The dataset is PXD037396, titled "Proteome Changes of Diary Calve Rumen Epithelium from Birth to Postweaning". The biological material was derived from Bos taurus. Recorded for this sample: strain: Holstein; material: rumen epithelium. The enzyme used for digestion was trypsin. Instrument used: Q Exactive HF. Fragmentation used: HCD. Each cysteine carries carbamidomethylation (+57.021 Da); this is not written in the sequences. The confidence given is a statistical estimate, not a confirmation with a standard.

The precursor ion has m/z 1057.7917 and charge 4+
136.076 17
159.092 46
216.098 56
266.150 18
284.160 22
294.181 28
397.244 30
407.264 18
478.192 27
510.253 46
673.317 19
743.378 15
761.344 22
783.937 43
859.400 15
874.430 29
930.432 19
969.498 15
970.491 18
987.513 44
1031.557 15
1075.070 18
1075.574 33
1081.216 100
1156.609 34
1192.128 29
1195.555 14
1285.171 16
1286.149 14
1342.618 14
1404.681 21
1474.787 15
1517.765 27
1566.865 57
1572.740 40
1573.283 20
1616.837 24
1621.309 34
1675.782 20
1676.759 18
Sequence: TNFDPSVLLPPSLDYWAYSGSLTHPPLHESVTWIIFK
Confidence: 90%
Lower-ranked matches: none
Chemical formula: C202H291N45O55; Error: +0.5 ppm; Cleavages seen: 13 of 36; Measured neutral mass: 4227.138 Da; Cleavage: one end was not made by the enzyme; Order taken from the database: T1-N2, F3-D4, P5-V7, P10-Y15, G20-H24, P25-I34, F36-K37
Fragment ions:
1081.216	y28^3
1566.865	y13
216.098	b2
159.092	imm W
510.253	internal PPSLD
987.513	b9
783.937	y13^2
1621.309	y28^2
1156.609	y20^2
1075.574	y19^2+i
397.244	internal PSVL
874.430	b8
1192.128	y21^2
294.181	y2
478.192	b4
284.160	internal PSV
761.344	b7
673.317	internal PPSLDY
970.491	b9-17
266.150	internal PSV-18
1075.070	y19^2
407.264	y3
136.076	imm Y
1285.171	y22^2
1031.557	y18^2
969.498	b9-18